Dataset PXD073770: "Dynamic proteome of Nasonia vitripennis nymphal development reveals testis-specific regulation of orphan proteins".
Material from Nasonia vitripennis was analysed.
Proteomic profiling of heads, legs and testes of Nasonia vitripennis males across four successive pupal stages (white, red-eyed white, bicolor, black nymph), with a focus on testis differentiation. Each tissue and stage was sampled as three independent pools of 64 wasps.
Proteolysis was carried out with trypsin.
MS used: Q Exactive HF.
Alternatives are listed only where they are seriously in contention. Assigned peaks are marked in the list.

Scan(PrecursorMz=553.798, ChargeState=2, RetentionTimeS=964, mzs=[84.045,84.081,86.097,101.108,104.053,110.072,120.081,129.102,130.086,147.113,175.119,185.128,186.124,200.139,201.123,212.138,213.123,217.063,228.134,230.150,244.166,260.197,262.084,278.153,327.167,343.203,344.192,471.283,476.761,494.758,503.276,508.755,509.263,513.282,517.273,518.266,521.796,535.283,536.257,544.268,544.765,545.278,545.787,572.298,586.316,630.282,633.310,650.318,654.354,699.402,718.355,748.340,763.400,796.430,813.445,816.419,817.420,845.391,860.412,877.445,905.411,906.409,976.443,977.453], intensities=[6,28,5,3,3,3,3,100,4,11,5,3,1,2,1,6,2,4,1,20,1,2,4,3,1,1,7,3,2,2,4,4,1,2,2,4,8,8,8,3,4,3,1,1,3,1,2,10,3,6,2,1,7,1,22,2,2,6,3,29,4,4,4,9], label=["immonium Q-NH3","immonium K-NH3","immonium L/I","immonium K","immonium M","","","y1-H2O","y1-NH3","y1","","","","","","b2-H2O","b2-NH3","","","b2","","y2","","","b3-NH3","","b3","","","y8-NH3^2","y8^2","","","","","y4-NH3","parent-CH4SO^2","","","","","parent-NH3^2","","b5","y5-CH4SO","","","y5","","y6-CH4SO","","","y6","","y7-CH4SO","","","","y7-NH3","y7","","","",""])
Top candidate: TKNLDQM(ox)LK
Probability correct: 0.99
Mods: oxidation on M7
Elemental formula: C46H83N13O16S
Monoisotopic mass: 1105.5801 Da
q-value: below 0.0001
Stretches of unproven order: Q6-M7